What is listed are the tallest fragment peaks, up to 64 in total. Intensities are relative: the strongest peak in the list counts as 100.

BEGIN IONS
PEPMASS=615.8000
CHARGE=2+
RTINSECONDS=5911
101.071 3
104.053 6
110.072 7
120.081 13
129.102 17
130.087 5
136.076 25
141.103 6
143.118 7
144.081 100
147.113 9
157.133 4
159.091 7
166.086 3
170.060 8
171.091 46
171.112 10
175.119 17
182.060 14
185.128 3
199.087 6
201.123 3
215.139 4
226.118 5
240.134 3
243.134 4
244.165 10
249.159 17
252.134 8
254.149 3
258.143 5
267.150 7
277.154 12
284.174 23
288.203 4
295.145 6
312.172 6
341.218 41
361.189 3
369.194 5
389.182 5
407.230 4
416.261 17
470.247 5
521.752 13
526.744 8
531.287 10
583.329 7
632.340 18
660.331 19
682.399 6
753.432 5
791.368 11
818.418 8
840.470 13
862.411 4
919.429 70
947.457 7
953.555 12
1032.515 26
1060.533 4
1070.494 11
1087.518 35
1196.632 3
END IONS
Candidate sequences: no reliable match

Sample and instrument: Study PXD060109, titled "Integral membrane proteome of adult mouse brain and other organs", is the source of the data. Sampled organism(s): Mus musculus. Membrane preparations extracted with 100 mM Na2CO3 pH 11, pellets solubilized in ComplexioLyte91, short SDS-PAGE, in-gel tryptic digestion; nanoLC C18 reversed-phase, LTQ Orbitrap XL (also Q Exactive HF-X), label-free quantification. The sample: genotype: wild type; material: spleen; extract: integral membrane fraction (carbonate-extracted); time: adult. Proteolysis: trypsin.